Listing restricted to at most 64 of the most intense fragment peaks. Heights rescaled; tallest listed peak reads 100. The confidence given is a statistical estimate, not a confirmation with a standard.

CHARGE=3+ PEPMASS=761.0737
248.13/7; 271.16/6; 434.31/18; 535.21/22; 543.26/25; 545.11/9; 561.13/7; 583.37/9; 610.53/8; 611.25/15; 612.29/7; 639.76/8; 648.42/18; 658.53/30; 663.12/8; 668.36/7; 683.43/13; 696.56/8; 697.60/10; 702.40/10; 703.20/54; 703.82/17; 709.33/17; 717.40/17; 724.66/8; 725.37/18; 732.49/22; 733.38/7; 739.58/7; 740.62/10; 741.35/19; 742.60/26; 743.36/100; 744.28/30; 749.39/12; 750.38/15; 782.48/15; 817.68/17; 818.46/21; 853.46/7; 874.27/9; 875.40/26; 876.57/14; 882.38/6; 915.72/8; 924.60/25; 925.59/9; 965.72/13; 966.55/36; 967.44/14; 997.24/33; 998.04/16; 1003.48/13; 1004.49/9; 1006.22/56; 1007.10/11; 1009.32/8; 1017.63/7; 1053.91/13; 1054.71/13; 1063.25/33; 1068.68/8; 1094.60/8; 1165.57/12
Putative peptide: GVNPDEAVAIGAAIQGGILTGETK
Chance of being right: 99%
Close rivals: none in contention
Modified residues: none
Explained intensity: 51%
Backbone bonds with an ion: 15 of 23
Species: Borreliella burgdorferi
Measured neutral mass: 2280.199 Da
Stretches of unproven order: G1-V2, P4-A7, G11-A12, G17-I18, G21-E22, T23-K24
Interpreted peaks: y2 = 248.13, b3 = 271.16, y4 = 434.31, y5 = 535.21, b13++ = 583.37, b14++ = 639.76, y6 = 648.42, y14++ = 658.53, b7 = 683.43, b15++ = 703.82, b16++ = 732.49, y16++ = 750.38, b8 = 782.48, b18++ = 817.68, y8 = 818.46, b9 = 853.46, b19++ = 874.27, y9 = 875.40, y9 M+1 = 876.57, b20-H2O++ = 915.72, b20++ = 924.60, b10 = 966.55, b10 M+1 = 967.44, y21-H2O++ = 997.24, y10 = 1003.48, y10 M+1 = 1004.49, y21++ = 1006.22, b22++ = 1017.63, y22++ = 1063.25, b12 = 1094.60, b13 = 1165.57

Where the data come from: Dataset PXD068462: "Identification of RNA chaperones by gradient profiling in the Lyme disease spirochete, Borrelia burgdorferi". Species of origin: Borreliella burgdorferi. The sample: run type: fraction series; strain: B31-5A4; material: cell lysate; medium: BSK-II medium; extract: glycerol gradient 10-40% fraction; fraction: fraction 3. The proteins had been digested by trypsin. Fragmentation by CID; spectra measured on LTQ Orbitrap Velos. MS2 resolution: low (0.5 m/z tolerance).